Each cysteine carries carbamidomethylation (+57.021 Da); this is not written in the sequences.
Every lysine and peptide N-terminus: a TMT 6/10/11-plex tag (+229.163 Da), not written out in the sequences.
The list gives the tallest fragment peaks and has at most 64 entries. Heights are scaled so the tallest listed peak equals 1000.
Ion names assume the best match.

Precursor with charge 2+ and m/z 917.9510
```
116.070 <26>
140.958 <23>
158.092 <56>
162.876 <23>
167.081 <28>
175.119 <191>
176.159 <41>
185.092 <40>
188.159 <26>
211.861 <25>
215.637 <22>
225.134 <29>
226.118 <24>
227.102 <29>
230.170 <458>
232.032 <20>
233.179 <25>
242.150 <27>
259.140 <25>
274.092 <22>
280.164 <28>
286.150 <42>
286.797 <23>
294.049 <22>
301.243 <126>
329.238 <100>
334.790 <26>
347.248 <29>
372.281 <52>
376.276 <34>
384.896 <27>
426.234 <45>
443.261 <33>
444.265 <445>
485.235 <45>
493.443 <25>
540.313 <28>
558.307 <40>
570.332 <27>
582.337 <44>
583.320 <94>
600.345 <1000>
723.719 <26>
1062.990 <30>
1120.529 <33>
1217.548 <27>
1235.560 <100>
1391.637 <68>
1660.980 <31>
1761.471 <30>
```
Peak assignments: 175.12 -> y1 +R, 600.35 -> y5, 1391.64 -> y13, 329.24 -> b1 +V, 444.27 -> b2 +N[+0.9840], 558.31 -> b3 +N, 1120.53 -> b9, 1235.56 -> b10 +D, 158.09 -> y1-NH3, 286.15 -> y2-NH3, 582.34 -> y5-H2O, 583.32 -> y5-NH3, 1217.55 -> b10-H2O, 301.24 -> a1, 167.08 -> internal PS-H2O, 185.09 -> internal PS, 242.15 -> internal LQ, 426.23 -> internal PSLQ, 230.17 -> cleaved tag
First choice: VN[+0.9840]NSTGTSEDPSLQR 80%

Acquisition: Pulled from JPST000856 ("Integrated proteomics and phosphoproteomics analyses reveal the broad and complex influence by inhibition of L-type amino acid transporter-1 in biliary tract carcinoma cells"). Source species: Homo sapiens. Sample conditions: strain: KKU-100; material: biliary tract cancer cells; extract: whole proteome. Protein cleavage by trypsin. The instrument in this experiment was Q Exactive.